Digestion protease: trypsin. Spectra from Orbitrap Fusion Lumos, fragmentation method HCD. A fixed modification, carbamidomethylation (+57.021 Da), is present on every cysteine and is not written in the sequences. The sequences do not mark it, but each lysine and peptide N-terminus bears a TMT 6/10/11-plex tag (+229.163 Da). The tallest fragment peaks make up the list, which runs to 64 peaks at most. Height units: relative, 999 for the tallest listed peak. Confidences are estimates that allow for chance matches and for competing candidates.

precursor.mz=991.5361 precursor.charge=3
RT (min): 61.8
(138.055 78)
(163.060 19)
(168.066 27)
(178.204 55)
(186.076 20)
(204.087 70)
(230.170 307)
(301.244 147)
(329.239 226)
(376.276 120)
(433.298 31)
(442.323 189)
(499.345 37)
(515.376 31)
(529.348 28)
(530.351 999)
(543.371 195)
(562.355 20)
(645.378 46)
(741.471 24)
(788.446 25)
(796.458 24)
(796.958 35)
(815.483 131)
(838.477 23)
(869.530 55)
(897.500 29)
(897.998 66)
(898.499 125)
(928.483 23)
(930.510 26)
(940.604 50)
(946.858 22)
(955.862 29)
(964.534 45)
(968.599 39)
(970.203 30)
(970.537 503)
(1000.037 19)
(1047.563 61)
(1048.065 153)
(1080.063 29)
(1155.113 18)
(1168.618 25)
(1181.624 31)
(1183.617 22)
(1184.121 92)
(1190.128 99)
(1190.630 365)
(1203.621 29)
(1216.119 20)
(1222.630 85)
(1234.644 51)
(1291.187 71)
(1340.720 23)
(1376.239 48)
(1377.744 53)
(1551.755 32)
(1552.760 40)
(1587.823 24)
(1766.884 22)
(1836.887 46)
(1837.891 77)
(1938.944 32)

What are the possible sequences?
VLTPTQVM(+15.99)NRPSSISWDGLDPGK (confidence 99%)

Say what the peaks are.
y1 376.276 | y2 433.298 | y3 530.351 | y4 645.378 | y6 815.483 | y7 930.510 | y9 1203.621 | y13 1587.823 | b1 329.239 | b2 442.323 | b3 543.371 | b5 741.471 | b6 869.530 | b7 968.599 | a1 301.244 | a3 515.376 | a7 940.604 | precursor-64(3+) 970.203 | intact tag 230.170

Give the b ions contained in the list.
b1, b2, b3, b5, b6 and b7.

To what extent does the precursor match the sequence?
m/z calculated: 991.5354. Resulting error: +0.7 ppm.